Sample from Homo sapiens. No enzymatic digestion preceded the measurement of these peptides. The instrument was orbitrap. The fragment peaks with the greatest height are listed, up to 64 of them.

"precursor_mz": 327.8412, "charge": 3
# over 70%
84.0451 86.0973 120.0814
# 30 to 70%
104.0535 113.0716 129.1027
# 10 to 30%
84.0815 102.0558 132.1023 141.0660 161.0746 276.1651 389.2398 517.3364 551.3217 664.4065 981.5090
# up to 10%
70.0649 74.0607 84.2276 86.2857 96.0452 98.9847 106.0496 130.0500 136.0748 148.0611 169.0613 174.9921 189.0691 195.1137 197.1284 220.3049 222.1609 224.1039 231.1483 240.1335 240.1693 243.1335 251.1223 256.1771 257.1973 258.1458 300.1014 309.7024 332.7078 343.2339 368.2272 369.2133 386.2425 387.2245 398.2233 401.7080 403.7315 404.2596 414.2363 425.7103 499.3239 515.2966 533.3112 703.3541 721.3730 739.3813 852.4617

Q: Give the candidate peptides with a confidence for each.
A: EGMFKKEL
Probability correct: 99%

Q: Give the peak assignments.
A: imm. E-H2O (84.0451); imm. K-NH3 (84.0815); imm. L/I (86.0973); a1 (102.0558); imm. M (104.0535); imm. F (120.0814); y1 (132.1023); GM-CO internal (161.0746); b2-H2O (169.0613); GM internal (189.0691); KE-H2O internal (240.1335); y2-H2O (243.1335); KK internal (257.1973); KE internal (258.1458); b3-H2O (300.1014); y5(2+) (332.7078); KKE internal (386.2425); y3 (389.2398); y6(2+) (398.2233); b7(2+) (425.7103); y4-H2O (499.3239); y4 (517.3364); FKKE internal (533.3112); y5 (664.4065); b6-H2O (703.3541); b6 (721.3730); y7 (852.4617); p (981.5090)

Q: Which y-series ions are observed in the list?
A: y1, y3, y4, y5, y6 and y7.